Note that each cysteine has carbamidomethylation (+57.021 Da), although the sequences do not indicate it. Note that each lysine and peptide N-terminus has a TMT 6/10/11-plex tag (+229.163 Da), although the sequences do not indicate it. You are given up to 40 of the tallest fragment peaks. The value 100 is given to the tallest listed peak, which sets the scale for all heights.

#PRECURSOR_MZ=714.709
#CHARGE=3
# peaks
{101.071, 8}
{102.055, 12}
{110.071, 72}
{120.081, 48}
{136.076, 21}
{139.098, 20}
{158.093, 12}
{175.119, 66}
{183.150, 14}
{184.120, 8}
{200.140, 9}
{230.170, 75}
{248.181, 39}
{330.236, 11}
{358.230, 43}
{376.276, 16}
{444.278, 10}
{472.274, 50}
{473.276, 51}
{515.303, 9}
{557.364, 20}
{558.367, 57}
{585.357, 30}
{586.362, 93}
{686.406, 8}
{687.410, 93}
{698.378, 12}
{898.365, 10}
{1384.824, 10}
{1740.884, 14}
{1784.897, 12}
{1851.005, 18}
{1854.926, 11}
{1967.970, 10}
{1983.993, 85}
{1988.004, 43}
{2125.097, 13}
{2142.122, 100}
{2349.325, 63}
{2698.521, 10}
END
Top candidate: QNLEPLFEQYINNLR plus a sodium ion in place of a proton (+21.982 Da), site not determined, weak
Labelled peaks:
101.071 Q immonium
102.055 E immonium
120.081 F immonium
136.076 Y immonium
158.093 y1-NH3+
175.119 y1+
230.170 whole tag
330.236 a1+
358.230 b1+
444.278 a2+
472.274 b2+
557.364 a3+
585.357 b3+
1740.884 b12+
1784.897 y14+
1854.926 b13+
2142.122 precursor+

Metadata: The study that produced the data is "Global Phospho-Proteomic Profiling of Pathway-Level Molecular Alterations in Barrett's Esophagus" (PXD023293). Sample organism: Homo sapiens. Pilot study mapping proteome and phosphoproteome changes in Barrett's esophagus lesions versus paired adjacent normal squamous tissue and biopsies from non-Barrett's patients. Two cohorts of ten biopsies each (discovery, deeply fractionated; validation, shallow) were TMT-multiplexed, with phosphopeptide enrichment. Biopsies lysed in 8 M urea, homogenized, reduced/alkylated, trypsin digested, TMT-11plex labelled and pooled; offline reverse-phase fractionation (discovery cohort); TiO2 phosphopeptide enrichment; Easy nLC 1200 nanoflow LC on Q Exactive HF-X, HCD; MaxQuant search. Recorded for this sample: material: esophageal biopsy; multiplexed: Barrett's esophagus, paired adjacent normal and non-Barrett's control biopsies. Enzyme used for proteolysis: trypsin. Acquisition instrument: Q Exactive HF-X. The software merged each recognised isotope cluster into one peak at charge 1.